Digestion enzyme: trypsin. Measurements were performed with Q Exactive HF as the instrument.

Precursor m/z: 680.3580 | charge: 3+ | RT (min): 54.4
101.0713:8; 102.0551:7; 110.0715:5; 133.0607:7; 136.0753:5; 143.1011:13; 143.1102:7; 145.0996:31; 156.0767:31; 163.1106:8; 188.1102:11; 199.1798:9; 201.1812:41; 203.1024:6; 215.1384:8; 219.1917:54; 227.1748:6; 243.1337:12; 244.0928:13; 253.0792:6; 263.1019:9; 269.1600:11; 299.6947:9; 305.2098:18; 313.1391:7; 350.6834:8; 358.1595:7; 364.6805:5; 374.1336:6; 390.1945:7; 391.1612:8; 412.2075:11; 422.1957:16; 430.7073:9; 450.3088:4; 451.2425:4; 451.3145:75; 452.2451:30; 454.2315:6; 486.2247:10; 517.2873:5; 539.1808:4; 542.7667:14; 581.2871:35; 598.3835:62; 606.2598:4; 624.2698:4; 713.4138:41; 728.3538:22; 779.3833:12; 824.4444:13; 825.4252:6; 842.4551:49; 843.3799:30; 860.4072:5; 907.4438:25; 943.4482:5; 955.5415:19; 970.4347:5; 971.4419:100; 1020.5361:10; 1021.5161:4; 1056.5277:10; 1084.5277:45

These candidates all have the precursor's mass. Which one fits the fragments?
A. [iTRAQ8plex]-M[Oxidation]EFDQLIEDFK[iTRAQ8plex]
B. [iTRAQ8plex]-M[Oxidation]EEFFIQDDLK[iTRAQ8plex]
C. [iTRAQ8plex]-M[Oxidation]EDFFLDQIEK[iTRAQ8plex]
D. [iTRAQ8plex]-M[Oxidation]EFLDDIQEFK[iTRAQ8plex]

A, which is [iTRAQ8plex]-M[Oxidation]EFDQLIEDFK[iTRAQ8plex]. Compare the matched b and y ions: 12 for A, 3 for B, 4 for C and 6 for D.

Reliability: very high
Annotated peaks: b5 971.4419, y1 451.3145, y2 598.3835, y4 842.4551, b6 1084.5277, y3 713.4138, b2 581.2871, b1 452.2451, b4 843.3799, b5-CH4SO 907.4438, b3 728.3538, y5 955.5415, tag ion 305.2098, y4-H2O 824.4444, internal DQ 244.0928, internal IE 243.1337, b4-CH4SO 779.3833, a6 1056.5277, internal LI-CO 199.1798, y2++ 299.6947, internal FD 263.1019, internal FDQ 391.1612, imm(Q) 101.0713, internal IE-CO 215.1384, imm(E) 102.0551, internal IED 358.1595, y4-NH3 825.4252, internal LI 227.1748, b2-CH4SO 517.2873, a5 943.4482